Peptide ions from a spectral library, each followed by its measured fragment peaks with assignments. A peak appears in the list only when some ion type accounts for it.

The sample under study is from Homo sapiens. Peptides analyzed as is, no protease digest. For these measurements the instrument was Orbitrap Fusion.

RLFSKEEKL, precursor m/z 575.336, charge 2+
(84.081, 2) [immonium K-NH3]
(260.197, 1) [y2]
(504.293, 1) [b4]
(632.388, 2) [b5]
(733.435, 2) [a6]
(761.430, 3) [b6]
(862.477, 3) [a7]
(890.473, 6) [b7]
(1000.558, 1) [b8-H2O]
(1018.568, 9) [b8]
(1149.663, 100) [parent]
Estimated confidence: 99%

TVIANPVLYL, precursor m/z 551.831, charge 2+
(86.097, 97) [immonium L/I]
(87.056, 7) [immonium N]
(132.103, 50) [y1]
(136.077, 100) [immonium Y]
(169.135, 8) [internal PV-CO]
(173.130, 31) [a2]
(197.129, 10) [internal PV]
(201.125, 30) [b2]
(295.168, 39) [y2]
(310.216, 18) [internal PVL]
(314.210, 9) [b3]
(499.290, 12) [b5]
(579.319, 17) [b6-NH3]
(596.343, 8) [b6]
(604.379, 9) [y5]
(695.415, 20) [b7]
(789.456, 13) [y7]
(790.488, 9) [b8-H2O]
(808.499, 91) [b8]
(902.543, 11) [y8]
Estimated confidence: 99%

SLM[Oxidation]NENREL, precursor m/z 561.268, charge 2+
(86.097, 3) [immonium L/I]
(173.128, 10) [a2]
(201.124, 3) [b2]
(417.246, 1) [y3]
(531.289, 6) [y4]
(660.331, 3) [y5]
(757.348, 2) [y6-NH3]
(774.374, 14) [y6]
(857.411, 8) [y7-CH4SO]
(904.387, 3) [y7-NH3]
(921.409, 19) [y7]
(990.432, 6) [b8]
(1121.527, 100) [parent]
Estimated confidence: 99%